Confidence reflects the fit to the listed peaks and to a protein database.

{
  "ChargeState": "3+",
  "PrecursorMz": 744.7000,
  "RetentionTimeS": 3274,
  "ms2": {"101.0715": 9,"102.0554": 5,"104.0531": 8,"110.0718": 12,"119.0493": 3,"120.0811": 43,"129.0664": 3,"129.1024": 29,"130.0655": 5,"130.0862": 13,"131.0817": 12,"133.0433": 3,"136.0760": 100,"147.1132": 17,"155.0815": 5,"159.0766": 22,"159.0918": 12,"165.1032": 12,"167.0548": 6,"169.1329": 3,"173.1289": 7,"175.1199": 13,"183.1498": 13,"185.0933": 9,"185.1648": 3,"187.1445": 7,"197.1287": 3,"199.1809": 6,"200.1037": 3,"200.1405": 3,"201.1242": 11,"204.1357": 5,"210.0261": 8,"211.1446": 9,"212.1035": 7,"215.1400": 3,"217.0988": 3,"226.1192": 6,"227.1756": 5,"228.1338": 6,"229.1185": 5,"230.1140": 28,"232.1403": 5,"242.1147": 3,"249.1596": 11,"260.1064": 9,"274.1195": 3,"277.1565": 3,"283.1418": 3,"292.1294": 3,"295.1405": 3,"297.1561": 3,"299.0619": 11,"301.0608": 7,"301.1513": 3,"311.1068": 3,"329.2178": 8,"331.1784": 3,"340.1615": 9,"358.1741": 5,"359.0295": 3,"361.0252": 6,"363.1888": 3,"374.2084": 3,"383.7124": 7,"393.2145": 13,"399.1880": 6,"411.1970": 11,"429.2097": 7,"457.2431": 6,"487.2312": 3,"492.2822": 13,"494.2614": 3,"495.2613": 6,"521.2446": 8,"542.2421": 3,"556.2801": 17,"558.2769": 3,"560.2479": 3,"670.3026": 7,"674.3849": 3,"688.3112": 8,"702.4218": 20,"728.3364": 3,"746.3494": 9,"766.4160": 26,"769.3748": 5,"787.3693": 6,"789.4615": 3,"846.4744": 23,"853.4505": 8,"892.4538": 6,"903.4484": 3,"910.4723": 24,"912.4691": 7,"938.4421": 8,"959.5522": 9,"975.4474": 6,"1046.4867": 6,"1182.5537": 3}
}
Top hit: SAAAGAMAGVMGAYLGSPIYM[+15.9949]VK (0.99)
PTMs: oxidation on M21
Precursor mass error: -0.3 ppm
Bonds covered: 16 of 22
From protein: Solute carrier family 25 member 35 (SLC25A35, Q3KQZ1)
Location: 105-127
Precursor neutral mass: 2231.078 Da
Order not shown by the fragments: S1-A2, A8-G9, M11-G12, Y14-L15, P18-I19, M21-V22
Fragment annotation:
- y1, 147.1132
- y3, 393.2145
- y4, 556.2801
- y6, 766.4160
- y6^2+, 383.7124
- y7, 853.4505
- y8, 910.4723
- b2, 159.0766
- b3, 230.1140
- b4, 301.1513
- b5, 358.1741
- b6, 429.2097
- b7, 560.2479
- b9, 688.3112
- b10, 787.3693
- b12, 975.4474
- b13, 1046.4867
- y1-H2O, 129.1024
- y1-NH3, 130.0862
- y3-CH4SO, 329.2178
- y4-CH4SO, 492.2822
- y6-CH4SO, 702.4218
- y8-CH4SO, 846.4744
- y8-H2O, 892.4538
- y9-CH4SO, 959.5522
- b3-H2O, 212.1035
- b4-H2O, 283.1418
- b5-H2O, 340.1615
- b6-H2O, 411.1970
- b7-H2O, 542.2421
- b9-H2O, 670.3026
- b10-H2O, 769.3748
- a2, 131.0817
- int. AG-CO, 101.0715
- int. AG, 129.0664
- int. PI-CO, 183.1498
- int. SP, 185.0933
- int. AAG, 200.1037
- int. PI, 211.1446
- int. AGV, 228.1338
- int. GSP, 242.1147
- int. YL-CO, 249.1596
- int. GAM, 260.1064
- int. YL, 277.1565
- int. GAY, 292.1294
- int. YM[+15.9949], 311.1068
- int. PIY, 374.2084
- int. PIYM[+15.9949], 521.2446
- M immonium, 104.0531
- Y immonium, 136.0760

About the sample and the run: The sample derives from Homo sapiens. Sample details: material: ejaculated spermatozoa. enzyme=trypsin. Fragmentation used: HCD.